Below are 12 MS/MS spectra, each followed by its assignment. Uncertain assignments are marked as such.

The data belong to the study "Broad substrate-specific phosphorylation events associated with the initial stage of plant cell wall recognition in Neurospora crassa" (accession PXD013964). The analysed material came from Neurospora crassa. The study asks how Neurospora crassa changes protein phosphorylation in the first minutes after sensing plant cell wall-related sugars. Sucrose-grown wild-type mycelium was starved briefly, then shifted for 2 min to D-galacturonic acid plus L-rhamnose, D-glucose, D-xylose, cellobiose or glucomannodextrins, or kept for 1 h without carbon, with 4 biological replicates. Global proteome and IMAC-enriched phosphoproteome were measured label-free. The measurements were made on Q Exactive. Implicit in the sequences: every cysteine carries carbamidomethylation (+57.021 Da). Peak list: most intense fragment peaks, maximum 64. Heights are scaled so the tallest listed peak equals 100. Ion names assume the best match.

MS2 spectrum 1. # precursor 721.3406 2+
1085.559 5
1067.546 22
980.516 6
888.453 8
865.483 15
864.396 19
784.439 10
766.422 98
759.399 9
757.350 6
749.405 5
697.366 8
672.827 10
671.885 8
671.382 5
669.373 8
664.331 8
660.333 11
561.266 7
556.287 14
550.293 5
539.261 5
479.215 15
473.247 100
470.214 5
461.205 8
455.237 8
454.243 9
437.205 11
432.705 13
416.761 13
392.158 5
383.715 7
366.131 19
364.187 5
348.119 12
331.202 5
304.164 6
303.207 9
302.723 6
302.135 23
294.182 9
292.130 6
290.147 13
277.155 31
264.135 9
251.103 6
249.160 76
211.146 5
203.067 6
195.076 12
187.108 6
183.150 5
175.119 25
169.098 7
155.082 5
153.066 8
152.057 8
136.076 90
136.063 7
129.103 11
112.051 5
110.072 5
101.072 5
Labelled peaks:
136.076: immonium Y
155.082: PG internal
175.119: y1
183.150: PL-CO internal
203.067: SD internal
211.146: PL internal
249.160: a2
251.103: YS internal
277.155: b2
302.135: SDV internal
348.119: YSD-H2O internal
364.187: b3
366.131: YSD internal
383.715: y8-H3PO4++
392.158: PLT(+79.97) internal
432.705: y8++
455.237: y5-H2O
461.205: b4-H2O
473.247: y5
479.215: b4
556.287: y6-H3PO4
669.373: y7-H3PO4
766.422: y8-H3PO4
864.396: y8
865.483: y9-H3PO4
980.516: y10-H3PO4
1067.546: y11-H3PO4
Assignment: LYSDVPLT(+79.97)PGGSR
Confidence: 98%
PTMs: phosphorylation on T8
Calculated mass: 1440.6650 Da
Error: +1.1 ppm
Explained intensity: 69%
Cleavages seen: 6 of 12

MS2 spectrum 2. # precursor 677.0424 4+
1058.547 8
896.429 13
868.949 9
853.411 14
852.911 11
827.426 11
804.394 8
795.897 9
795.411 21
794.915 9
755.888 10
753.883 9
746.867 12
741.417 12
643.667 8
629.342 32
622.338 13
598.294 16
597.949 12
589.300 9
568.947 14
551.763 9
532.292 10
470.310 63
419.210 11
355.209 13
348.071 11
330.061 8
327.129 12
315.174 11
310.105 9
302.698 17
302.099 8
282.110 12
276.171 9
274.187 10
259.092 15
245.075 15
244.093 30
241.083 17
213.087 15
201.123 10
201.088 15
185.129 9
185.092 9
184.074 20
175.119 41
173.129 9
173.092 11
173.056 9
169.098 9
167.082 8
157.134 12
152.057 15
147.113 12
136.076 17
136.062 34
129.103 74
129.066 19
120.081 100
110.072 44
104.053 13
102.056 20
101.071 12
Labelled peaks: none
Assignment: not identified

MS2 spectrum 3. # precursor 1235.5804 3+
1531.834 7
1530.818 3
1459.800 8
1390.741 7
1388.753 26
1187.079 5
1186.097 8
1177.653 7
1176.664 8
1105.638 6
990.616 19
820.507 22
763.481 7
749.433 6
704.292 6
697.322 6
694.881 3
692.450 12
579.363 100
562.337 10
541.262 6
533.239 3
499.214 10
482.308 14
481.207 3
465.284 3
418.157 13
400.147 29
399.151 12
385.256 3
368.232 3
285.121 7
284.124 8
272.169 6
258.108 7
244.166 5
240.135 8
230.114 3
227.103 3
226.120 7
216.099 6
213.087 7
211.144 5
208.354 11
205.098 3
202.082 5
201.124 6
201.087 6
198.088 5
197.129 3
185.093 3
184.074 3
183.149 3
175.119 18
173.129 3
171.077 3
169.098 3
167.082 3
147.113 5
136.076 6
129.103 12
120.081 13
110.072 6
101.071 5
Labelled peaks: none
Assignment: unknown

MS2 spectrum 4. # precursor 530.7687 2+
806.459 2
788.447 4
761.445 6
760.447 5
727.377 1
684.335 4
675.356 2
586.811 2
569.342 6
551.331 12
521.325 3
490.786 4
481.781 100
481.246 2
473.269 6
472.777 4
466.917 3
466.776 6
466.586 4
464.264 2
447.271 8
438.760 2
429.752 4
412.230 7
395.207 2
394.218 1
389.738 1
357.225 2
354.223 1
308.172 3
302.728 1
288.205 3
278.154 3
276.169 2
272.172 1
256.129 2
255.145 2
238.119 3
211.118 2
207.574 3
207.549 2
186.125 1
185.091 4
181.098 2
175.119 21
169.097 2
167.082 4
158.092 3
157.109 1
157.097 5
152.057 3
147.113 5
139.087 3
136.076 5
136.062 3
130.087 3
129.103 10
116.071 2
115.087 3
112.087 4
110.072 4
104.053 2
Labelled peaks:
112.087: immonium R-NH3
157.097: a2
157.109: y1-H2O
158.092: y1-NH3
167.082: b2-H2O
169.097: PA internal
175.119: y1
185.091: b2
238.119: b3-H2O
255.145: b5++
256.129: b3
276.169: y5-H3PO4++
288.205: y2
354.223: y6-H3PO4++
357.225: y3-H3PO4
389.738: y7-H3PO4++
394.218: b4-H2O
395.207: b4-NH3
412.230: b4
481.781: prec-H3PO4++
551.331: y5-H3PO4
675.356: b7-H3PO4
788.447: b8-H3PO4
Assignment: SPARPPS(+79.97)LR
Confidence: 99%
PTMs: phosphorylation on S7
Calculated mass: 1059.5226 Da
Error: +0.2 ppm
Explained intensity: 59%
Cleavages seen: 6 of 8

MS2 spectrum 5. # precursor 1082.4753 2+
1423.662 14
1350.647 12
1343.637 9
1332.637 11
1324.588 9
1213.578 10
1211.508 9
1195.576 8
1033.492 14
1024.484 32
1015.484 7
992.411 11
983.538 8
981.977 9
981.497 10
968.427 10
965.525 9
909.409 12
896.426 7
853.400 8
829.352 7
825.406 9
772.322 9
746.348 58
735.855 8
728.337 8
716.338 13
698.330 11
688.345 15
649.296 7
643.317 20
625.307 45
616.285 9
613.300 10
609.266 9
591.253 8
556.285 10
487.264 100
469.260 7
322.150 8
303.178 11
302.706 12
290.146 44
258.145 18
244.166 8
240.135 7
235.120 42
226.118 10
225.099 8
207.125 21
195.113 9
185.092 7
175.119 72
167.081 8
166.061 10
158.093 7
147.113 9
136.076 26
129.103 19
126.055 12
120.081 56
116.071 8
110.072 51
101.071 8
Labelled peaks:
101.071: immonium Q
110.072: immonium H
120.081: immonium F
158.093: y1-NH3
167.081: PS-H2O internal
175.119: y1
185.092: PS internal
225.099: SH internal
240.135: b3-H2O
258.145: b3
303.178: y2
487.264: y4
556.285: y5-H3PO4
643.317: y6-H3PO4
688.345: a7
698.330: b7-H2O
716.338: b7
825.406: a8
853.400: b8
968.427: b9
983.538: y9-H3PO4
1033.492: prec-H3PO4++
1211.508: b11
1213.578: y11-H3PO4
1324.588: b12
1350.647: y12-H3PO4
1423.662: b13
Assignment: SGIFSSHHDDQLVSS(+79.97)PSQR
Confidence: 95%
PTMs: phosphorylation on S15
Calculated mass: 2162.9382 Da
Error: -1.0 ppm
Explained intensity: 49%
Cleavages seen: 10 of 18

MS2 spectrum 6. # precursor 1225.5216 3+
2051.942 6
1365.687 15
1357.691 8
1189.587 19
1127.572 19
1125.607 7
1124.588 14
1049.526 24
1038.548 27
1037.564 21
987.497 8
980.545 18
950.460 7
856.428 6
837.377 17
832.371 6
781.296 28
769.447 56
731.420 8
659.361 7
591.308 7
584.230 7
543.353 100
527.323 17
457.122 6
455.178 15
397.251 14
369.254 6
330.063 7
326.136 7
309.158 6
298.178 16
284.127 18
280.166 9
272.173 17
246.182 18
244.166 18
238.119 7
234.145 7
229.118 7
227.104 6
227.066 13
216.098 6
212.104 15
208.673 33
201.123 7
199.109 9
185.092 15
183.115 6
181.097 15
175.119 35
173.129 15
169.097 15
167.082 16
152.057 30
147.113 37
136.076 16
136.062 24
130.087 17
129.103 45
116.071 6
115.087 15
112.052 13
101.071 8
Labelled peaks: none
Assignment: unidentified

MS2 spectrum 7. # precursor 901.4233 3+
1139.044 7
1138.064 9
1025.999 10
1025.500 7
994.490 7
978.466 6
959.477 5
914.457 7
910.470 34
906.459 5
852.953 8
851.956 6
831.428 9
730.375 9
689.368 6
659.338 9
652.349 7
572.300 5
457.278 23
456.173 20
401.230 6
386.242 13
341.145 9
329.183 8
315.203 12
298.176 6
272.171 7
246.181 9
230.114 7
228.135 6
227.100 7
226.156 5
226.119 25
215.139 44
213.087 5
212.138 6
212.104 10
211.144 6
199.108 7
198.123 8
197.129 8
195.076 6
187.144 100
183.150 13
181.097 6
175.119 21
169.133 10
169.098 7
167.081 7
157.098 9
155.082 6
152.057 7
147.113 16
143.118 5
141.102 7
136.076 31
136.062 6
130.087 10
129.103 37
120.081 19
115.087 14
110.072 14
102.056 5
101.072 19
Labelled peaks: none
Assignment: unidentified

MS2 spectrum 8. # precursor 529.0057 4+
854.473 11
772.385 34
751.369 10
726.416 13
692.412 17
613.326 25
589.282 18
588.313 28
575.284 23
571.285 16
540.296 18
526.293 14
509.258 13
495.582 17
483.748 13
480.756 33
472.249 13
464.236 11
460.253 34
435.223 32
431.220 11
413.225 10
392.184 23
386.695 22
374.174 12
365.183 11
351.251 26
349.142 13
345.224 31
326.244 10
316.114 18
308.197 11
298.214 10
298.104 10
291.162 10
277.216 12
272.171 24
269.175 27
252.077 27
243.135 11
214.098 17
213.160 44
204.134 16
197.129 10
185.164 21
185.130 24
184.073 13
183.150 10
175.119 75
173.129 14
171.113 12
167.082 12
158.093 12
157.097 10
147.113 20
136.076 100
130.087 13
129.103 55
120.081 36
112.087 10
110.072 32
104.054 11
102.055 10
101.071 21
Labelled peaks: none
Assignment: not identified

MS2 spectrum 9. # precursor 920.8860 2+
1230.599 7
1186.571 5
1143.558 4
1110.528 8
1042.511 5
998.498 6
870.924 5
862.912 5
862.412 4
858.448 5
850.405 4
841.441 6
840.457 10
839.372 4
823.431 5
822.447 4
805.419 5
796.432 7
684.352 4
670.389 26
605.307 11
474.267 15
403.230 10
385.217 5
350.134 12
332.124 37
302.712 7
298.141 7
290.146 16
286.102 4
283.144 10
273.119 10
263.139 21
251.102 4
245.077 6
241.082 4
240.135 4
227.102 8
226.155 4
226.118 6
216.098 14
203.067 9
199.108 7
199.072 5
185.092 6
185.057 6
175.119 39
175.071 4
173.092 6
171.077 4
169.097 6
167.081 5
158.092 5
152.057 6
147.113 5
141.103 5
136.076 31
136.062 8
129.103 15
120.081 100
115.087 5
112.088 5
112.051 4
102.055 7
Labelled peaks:
112.088: immonium R-NH3
120.081: immonium F
136.076: immonium Y
158.092: y1-NH3
175.071: a2
175.119: y1
185.057: b2-H2O
203.067: b2
251.102: YS internal
273.119: y2-NH3
290.146: y2
332.124: b3-H2O
350.134: b3
385.217: y3-H2O
403.230: y3
474.267: y4
670.389: y6
840.457: y8-H3PO4
1042.511: y10-H3PO4
1143.558: y11-H3PO4
1230.599: y12-H3PO4
Assignment: DSFYSTSDTS(+79.97)PVAIDR
Confidence: 40%
Competing matches: DSFYSTS(+79.97)DTSPVAIDR (prob. 30%); DSFYST(+79.97)SDTSPVAIDR (prob. 10%); DSFYSTSDT(+79.97)SPVAIDR (prob. 10%)
These differ only in where the modification sits.

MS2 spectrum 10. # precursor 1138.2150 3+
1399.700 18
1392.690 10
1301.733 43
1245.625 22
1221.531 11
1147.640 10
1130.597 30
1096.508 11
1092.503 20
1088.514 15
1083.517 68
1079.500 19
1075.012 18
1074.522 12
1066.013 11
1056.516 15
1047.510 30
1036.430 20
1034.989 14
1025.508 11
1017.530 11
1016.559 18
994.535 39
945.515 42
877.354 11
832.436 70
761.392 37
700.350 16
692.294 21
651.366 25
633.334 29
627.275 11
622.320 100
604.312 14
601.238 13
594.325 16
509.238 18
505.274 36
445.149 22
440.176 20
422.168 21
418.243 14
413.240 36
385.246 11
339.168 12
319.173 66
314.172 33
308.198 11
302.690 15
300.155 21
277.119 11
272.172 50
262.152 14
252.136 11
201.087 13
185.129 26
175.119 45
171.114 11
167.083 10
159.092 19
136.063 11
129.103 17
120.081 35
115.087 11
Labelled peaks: none
Assignment: none found

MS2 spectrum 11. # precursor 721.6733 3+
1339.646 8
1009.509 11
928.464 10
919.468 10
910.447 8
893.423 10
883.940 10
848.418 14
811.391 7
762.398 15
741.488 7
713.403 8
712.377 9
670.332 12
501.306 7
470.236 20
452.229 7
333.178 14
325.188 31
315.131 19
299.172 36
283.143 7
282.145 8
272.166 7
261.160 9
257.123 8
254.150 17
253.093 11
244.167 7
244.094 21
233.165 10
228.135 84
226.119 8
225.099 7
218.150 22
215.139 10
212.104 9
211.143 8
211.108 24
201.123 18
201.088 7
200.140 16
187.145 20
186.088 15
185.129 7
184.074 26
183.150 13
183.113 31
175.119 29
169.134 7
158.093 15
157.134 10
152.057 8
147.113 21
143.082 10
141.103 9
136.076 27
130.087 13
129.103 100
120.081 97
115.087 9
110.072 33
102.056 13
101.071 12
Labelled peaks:
102.056: immonium E
110.072: immonium H
129.103: y1-H2O
130.087: y1-NH3
147.113: y1
200.140: a2
201.123: y2-NH3
211.108: b2-NH3
218.150: y2
228.135: b2
244.094: AGD internal
254.150: AIS-H2O internal
257.123: NAA internal
272.166: AIS internal
282.145: b3-NH3
299.172: b3
315.131: AAGD internal
333.178: y3
452.229: y4-H2O
470.236: y4
670.332: y12-H3PO4++
712.377: y6
762.398: y14-H3PO4++
811.391: y14++
848.418: y16-H3PO4++
883.940: y17-H3PO4++
919.468: y18-H3PO4++
1009.509: y9-H3PO4
Assignment: LNAAGDAISDKVS(+79.97)ENKHDAK
Confidence: 85%
Competing matches: LNAAGDAIS(+79.97)DKVSENKHDAK (prob. 15%)
These differ only in where the modification sits.
PTMs: phosphorylation on S13
Calculated mass: 2162.0005 Da
Error: -1.1 ppm
Explained intensity: 53%
Cleavages seen: 8 of 19

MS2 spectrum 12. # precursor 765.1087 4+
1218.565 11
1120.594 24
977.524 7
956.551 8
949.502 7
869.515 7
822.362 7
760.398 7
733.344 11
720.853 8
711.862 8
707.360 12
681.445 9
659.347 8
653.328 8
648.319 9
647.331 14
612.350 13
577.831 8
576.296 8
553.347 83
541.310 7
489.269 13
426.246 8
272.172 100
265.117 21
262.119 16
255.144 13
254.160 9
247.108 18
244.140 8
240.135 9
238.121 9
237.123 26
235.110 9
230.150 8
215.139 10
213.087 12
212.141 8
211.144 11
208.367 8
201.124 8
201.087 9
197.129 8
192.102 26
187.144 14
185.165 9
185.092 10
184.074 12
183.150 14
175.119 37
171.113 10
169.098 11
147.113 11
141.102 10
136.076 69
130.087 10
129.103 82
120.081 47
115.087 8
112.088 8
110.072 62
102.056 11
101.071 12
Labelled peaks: none
Assignment: no confident match